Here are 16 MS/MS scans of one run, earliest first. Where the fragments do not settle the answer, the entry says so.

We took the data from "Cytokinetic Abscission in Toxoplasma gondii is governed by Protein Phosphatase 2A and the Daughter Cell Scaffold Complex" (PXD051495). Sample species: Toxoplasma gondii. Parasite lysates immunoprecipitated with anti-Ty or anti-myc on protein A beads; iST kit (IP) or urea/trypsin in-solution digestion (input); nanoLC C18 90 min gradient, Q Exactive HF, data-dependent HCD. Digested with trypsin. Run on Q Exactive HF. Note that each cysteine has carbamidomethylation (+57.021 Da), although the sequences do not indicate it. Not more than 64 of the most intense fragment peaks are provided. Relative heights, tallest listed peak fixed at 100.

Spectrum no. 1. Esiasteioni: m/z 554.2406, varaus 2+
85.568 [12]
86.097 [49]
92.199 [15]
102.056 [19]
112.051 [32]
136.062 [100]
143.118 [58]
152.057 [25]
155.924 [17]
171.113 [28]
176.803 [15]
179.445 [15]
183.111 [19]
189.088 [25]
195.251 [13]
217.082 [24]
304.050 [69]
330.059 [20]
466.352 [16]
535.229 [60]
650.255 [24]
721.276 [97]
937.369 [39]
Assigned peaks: y_4 = 535.23, a_2 = 143.12, imm(L/I) = 86.10, y_8 = 937.37, b_2 = 171.11, y_5 = 650.26, imm(E) = 102.06
Sequences that fit: {"GLSEADACER": "90%"}
Explained intensity: 35%
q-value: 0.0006
Stretches of unproven order: G1-L2, S3-A5, A7-R10

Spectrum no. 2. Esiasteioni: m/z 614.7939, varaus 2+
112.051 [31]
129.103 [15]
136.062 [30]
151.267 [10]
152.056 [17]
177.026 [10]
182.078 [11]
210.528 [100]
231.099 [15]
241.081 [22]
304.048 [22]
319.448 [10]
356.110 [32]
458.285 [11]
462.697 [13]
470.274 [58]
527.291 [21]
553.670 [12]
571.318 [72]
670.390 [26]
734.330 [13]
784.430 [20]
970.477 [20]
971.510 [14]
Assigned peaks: y_5 = 571.32, y_4 = 470.27, b_3-H2O = 356.11, y_6 = 670.39, b_2-H2O = 241.08, y_9 = 970.48, y_7 = 784.43, a_2 = 231.10
Sequences that fit: {"EEDANVTPTPR": "99%"}
Explained intensity: 44%
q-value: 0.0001
Protein match: GYF domain-containing protein (TGME49_298610, A0A125YK80)
Protein positions: 594-604
Stretches of unproven order: D3-A4, P8-R11

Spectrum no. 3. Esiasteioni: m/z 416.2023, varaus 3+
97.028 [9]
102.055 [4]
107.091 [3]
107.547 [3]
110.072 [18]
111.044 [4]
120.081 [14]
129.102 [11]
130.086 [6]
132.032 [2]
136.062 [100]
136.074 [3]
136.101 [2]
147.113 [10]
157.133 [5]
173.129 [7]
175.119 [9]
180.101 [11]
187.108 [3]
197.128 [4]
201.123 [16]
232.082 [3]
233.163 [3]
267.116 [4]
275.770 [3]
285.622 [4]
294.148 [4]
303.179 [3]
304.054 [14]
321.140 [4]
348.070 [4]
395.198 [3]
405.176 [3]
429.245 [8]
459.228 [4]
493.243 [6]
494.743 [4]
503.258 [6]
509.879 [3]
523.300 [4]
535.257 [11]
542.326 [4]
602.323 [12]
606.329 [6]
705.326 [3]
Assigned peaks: imm(H) = 110.07, y_1-H2O = 129.10, y_1 = 147.11, y_4-CH4SO = 429.25, y_1-NH3 = 130.09, y_4 = 493.24, y_5 = 606.33, b_6++ = 321.14, y_2 = 294.15, b_5++ = 285.62, b_2-CH4SO = 197.13, y_3-NH3 = 405.18
Sequences that fit: {"LM(ox)GDHALAQM(ox)K": "99%"}
Explained intensity: 23%
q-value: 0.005
Protein match: DnaK family protein (TGME49_219310, A0A125YW69)
Protein positions: 47-57
Stretches of unproven order: L1-H5, A8-Q9

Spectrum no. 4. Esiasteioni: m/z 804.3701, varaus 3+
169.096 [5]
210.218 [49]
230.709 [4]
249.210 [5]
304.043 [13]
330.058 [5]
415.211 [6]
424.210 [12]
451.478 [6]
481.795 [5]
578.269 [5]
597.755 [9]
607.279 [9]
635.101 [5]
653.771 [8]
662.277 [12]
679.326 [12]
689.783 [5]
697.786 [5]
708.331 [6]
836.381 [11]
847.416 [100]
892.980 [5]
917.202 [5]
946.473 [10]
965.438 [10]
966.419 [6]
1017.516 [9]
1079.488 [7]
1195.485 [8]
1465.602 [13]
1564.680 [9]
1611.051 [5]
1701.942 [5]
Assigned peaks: y_8 = 847.42, b_13 = 1465.60, y_8++ = 424.21, b_11++ = 662.28, y_6 = 679.33, b_7 = 836.38, b_8 = 965.44, y_9 = 946.47, b_14 = 1564.68, b_10++ = 597.76, b_5 = 607.28, y_10 = 1017.52, b_11-NH3++ = 653.77, b_9 = 1079.49, b_6 = 708.33, y_8-H2O++ = 415.21, b_12++ = 697.79, y_5 = 578.27, internal PA = 169.10
Sequences that fit: {"RFSSETQENDEAAVPATSSQEK": "99%"}
Explained intensity: 66%
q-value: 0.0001
Protein match: Uncharacterized protein (TGRH88_028250, A0A7J6K7S2)
Protein positions: 252-273
Stretches of unproven order: R1-E5, P15-A16, S18-K22

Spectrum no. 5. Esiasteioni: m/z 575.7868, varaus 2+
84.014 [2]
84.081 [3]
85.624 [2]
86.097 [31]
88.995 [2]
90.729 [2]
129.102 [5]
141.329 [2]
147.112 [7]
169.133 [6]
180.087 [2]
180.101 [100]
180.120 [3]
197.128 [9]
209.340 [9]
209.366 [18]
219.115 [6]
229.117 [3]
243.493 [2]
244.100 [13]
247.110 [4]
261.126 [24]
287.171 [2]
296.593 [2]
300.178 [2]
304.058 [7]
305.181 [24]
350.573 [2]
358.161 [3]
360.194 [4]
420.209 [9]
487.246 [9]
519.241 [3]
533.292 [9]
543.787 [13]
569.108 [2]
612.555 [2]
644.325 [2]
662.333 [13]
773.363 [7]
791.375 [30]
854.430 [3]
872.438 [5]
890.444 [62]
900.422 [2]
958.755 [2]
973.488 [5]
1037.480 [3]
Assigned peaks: y_8 = 890.44, imm(L/I) = 86.10, y_7 = 791.38, y_3 = 305.18, b_2 = 261.13, y_6 = 662.33, p-CH4SO++ = 543.79, y_5 = 533.29, y_4 = 420.21, b_2-CH4SO = 197.13, y_9-CH4SO++ = 487.25, y_1 = 147.11, y_7-H2O = 773.36, internal M(ox)V-CO = 219.12, y_8-H2O = 872.44, y_9-CH4SO = 973.49, y_1-H2O = 129.10, b_3 = 360.19, internal M(ox)V = 247.11, internal VE = 229.12, y_9++ = 519.24, internal VEE = 358.16, imm(K-NH3) = 84.08, y_9 = 1037.48, y_6-H2O = 644.33, y_3-H2O = 287.17
Sequences that fit: {"LM(ox)VEELDGTK": "99%"}
Explained intensity: 61%
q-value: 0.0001
Protein match: Enolase 2 (ENO2, Q9BPL7)
Protein positions: 92-101
Stretches of unproven order: G8-T9

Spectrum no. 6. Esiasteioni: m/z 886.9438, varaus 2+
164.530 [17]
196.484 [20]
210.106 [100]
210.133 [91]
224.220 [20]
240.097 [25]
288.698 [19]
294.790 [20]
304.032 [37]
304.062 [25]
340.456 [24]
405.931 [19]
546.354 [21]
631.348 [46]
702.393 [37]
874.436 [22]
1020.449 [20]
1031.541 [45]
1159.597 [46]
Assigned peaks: y_10 = 1159.60, y_5 = 631.35, y_9 = 1031.54, y_6 = 702.39
Sequences that fit: {"EVEQQQDTLASQIQR": "90%"}
Explained intensity: 27%
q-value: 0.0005
Protein match: Mediator complex subunit MED11 (MED11, A0A125YY52)
Protein positions: 26-40
Stretches of unproven order: E1-Q5, D7-L9, S11-R15

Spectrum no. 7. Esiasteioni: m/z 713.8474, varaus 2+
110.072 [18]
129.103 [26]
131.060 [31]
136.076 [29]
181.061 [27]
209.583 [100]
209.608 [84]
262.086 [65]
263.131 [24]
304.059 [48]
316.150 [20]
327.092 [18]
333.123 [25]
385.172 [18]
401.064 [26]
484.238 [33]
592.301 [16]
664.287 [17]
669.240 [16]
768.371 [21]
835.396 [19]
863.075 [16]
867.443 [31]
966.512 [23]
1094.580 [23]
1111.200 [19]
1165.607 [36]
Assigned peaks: b_2 = 262.09, y_10 = 1165.61, y_7 = 867.44, imm(Y) = 136.08, y_1-H2O = 129.10, b_3 = 333.12, y_8 = 966.51, y_9 = 1094.58, y_6 = 768.37, internal VDT = 316.15
Sequences that fit: {"NM(ox)AQVVDTLYEK": "90%"}
Explained intensity: 36%
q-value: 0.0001
Protein match: PCI domain-containing protein (TGME49_227960, S8EXX5)
Protein positions: 490-501
Stretches of unproven order: N1-M2, D7-K12

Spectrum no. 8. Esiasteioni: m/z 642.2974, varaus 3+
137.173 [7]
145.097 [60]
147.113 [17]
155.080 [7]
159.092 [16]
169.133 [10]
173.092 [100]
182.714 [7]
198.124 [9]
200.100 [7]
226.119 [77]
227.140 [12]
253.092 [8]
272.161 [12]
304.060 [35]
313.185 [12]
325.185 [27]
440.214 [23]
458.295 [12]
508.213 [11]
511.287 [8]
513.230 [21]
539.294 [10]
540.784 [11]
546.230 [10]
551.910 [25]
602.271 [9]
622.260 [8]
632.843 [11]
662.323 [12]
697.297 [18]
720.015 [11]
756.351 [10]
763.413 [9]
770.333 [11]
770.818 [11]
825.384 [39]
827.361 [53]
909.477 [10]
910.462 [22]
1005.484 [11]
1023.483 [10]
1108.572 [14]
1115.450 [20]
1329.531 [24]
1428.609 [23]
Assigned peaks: b_2 = 173.09, a_2 = 145.10, y_14++ = 827.36, internal VPQ = 325.19, y_14+++ = 551.91, y_11 = 1329.53, internal PQVD = 440.21, y_12 = 1428.61, y_4 = 513.23, y_9 = 1115.45, b_3 = 272.16, y_13-NH3++ = 770.33, y_6 = 756.35, b_2-H2O = 155.08
Sequences that fit: {"TAVPQVDVDDEDKHDEL": "90%"}
Explained intensity: 47%
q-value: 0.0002
Protein match: Calcium-binding protein TgpCaBP (TGRH88_074190, A0A7J6K452)
Protein positions: 319-335
Stretches of unproven order: T1-A2, P4-Q5, D7-V8, D9-E11, D12-K13, H14-L17

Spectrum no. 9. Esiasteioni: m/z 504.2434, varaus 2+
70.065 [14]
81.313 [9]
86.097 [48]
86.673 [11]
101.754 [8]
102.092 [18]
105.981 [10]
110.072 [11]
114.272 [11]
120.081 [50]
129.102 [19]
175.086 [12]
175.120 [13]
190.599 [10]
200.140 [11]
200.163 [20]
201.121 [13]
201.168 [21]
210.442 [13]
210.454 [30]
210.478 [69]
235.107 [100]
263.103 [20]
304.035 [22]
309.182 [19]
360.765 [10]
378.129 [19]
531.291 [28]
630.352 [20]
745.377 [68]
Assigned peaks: a_2 = 235.11, y_6 = 745.38, imm(F) = 120.08, imm(L/I) = 86.10, y_4 = 531.29, y_5 = 630.35, b_2 = 263.10, b_3 = 378.13, y_1 = 175.12
Sequences that fit: {"DFDVENIR": "99%"}
Explained intensity: 50%
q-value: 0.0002
Protein match: CCT-theta (TGME49_287500, S8F8T7)
Protein positions: 195-202
Stretches of unproven order: D1-F2, E5-I7

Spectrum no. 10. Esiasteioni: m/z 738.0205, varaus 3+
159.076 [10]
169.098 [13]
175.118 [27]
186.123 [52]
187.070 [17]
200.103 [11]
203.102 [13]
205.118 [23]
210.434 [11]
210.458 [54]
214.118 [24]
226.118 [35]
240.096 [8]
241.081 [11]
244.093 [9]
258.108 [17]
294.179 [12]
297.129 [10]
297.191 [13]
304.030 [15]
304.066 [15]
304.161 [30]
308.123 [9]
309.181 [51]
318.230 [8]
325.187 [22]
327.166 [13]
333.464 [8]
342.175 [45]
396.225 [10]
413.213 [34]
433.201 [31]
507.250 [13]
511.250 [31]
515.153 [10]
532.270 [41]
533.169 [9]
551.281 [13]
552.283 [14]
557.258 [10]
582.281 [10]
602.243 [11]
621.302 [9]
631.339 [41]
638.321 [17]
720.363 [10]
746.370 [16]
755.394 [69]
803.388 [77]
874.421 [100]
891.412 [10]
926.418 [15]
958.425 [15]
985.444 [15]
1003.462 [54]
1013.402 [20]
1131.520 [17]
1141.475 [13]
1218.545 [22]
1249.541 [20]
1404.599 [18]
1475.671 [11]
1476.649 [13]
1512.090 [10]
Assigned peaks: y_8 = 874.42, y_7 = 803.39, y_9 = 1003.46, a_2 = 186.12, b_3 = 342.18, y_4 = 532.27, y_5 = 631.34, internal PAG = 226.12, b_4 = 413.21, y_3 = 433.20, internal PAGVAD = 511.25, y_2 = 304.16, y_1 = 175.12, b_2 = 214.12, y_11 = 1218.55, internal PAGV = 325.19, y_13 = 1404.60, y_10 = 1131.52, internal QE = 258.11, internal AD = 187.07, b_7 = 638.32, y_6 = 746.37, y_9-H2O = 985.44, internal AP = 169.10, internal QA = 200.10, y_14 = 1475.67, internal AS = 159.08, y_18-H2O++ = 891.41, b_8-NH3 = 720.36, y_10-H2O++ = 557.26, internal VQAP = 396.23, b_7-NH3 = 621.30, internal AGD = 244.09, internal QE-H2O = 240.10
Sequences that fit: {"NVQAPAGVADASQEAGDVVEER": "99%"}
Explained intensity: 63%
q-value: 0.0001
Protein match: Mitochondrial association factor 1 form a1 (MAF1a1, S8GJB7)
Protein positions: 37-58
Stretches of unproven order: N1-V2, P5-G7, D10-A11

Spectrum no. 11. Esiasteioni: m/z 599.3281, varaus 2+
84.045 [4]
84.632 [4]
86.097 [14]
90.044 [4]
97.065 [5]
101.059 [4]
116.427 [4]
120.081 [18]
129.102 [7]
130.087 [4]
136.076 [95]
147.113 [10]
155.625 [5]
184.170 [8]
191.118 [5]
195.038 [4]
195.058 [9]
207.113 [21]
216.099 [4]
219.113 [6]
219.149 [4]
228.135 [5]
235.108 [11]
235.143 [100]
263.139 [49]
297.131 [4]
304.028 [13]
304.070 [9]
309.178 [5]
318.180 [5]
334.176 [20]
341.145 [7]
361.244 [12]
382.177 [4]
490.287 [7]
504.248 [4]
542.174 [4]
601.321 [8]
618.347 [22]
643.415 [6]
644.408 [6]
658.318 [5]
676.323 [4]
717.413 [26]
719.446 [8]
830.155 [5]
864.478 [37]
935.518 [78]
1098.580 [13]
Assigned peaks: a_2 = 235.14, imm(Y) = 136.08, y_8 = 935.52, b_2 = 263.14, y_7 = 864.48, y_6 = 717.41, y_5 = 618.35, internal YA-CO = 207.11, b_3 = 334.18, imm(F) = 120.08, imm(L/I) = 86.10, y_9 = 1098.58, y_3 = 361.24, internal YA = 235.11, y_1 = 147.11, y_5-NH3 = 601.32, y_4 = 490.29, y_1-H2O = 129.10, internal AF = 219.11, internal VQ = 228.14, internal AF-CO = 191.12, internal AFV = 318.18, internal FVQE = 504.25, y_1-NH3 = 130.09, internal YAF = 382.18, imm(E-H2O) = 84.05
Sequences that fit: {"VYAFVQETLK": "99%"}
Explained intensity: 82%
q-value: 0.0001
Protein match: Uncharacterized protein (TGME49_237880, A0A125YR90)
Protein positions: 103-112
Stretches of unproven order: T8-L9

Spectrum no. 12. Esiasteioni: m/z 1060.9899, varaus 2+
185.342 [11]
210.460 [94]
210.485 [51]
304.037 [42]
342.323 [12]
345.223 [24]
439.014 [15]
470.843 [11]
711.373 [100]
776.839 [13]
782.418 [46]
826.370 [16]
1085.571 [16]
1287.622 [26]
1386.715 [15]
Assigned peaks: y_7 = 711.37, y_8 = 782.42, y_13 = 1287.62, y_3 = 345.22, y_11 = 1085.57, y_14 = 1386.72
Sequences that fit: {"FVEDDEVSDGFVAPPGDAVR": "90%"}
Explained intensity: 46%
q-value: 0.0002
Protein match: Cytochrome c, putative (TGME49_229420, A0A125YS54)
Protein positions: 18-37
Stretches of unproven order: F1-E6, S8-D9, G10-V12, P14-D17, A18-R20

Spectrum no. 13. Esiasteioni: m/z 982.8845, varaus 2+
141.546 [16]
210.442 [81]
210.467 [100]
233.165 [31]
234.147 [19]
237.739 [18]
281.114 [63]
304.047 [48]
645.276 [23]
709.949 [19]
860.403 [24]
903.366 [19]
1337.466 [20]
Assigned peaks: y_2 = 281.11, b_5 = 645.28, b_11 = 1337.47, b_7 = 903.37
Sequences that fit: {"KEEEEEEDDM(ox)GFSLFD": "90%"}
Explained intensity: 26%
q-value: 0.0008
Protein match: Ribosomal protein RPP2 (RPP2, A0A125YFT4)
Protein positions: 98-113
Stretches of unproven order: K1-E5, D8-G11, F12-L14, F15-D16

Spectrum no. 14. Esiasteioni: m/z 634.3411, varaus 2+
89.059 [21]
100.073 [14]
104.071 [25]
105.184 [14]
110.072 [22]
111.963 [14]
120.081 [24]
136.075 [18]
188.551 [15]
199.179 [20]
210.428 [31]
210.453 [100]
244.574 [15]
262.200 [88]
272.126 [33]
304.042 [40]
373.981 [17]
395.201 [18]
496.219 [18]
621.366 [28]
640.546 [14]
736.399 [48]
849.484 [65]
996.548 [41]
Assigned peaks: y_7 = 849.48, y_6 = 736.40, y_8 = 996.55, b_3 = 272.13, y_5 = 621.37, imm(F) = 120.08, imm(Y) = 136.08, y_3 = 395.20
Sequences that fit: {"GDVFIDLIGYR": "90%"}
Explained intensity: 37%
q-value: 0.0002
Protein match: 2-oxoglutarate dehydrogenase, mitochondrial (TGME49_244200, S8F732)
Protein positions: 571-581
Stretches of unproven order: G1-V3, G9-R11

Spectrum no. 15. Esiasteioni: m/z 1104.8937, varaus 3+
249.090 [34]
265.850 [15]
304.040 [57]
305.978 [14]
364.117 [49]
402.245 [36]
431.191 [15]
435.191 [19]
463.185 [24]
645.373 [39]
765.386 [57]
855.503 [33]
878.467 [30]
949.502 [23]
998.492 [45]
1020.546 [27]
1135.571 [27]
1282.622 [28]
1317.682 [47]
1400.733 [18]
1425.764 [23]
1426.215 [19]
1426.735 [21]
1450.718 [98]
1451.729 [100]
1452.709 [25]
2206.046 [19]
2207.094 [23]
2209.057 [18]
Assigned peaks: y_14 isotope = 1451.73, y_14 = 1450.72, y_7 = 765.39, b_3 = 364.12, b_12 = 1317.68, y_19++ = 998.49, internal PPTIHV = 645.37, y_4 = 402.25, b_2 = 249.09, y_8 = 878.47, y_12 = 1282.62, y_11 = 1135.57, y_10 = 1020.55, b_4 = 463.19, y_9 = 949.50, a_4 = 435.19, internal PAFD = 431.19
Sequences that fit: {"TM(ox)DVPPTIHVPLPPTSYPAFDAAIFTDIGGR": "90%"}
Explained intensity: 71%
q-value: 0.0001
Protein match: Serine-threonine phosophatase 2C (PP2C) (TGME49_231850, A0A125YZ64)
Protein positions: 10-40
Stretches of unproven order: T1-M2, P5-L12, P13-Y17, P18-A19, F25-D27, I28-R31

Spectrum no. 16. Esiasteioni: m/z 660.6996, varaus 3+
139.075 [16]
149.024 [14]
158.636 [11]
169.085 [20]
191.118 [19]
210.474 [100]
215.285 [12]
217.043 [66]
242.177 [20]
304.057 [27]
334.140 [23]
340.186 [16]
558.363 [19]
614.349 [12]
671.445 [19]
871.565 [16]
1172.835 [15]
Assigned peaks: b_3 = 334.14, a_2 = 191.12, y_6 = 671.45, y_5 = 558.36, internal PEL = 340.19, y_8 = 871.57
Sequences that fit: {"AFDAFAPELFSLIGQIIK": "60%"}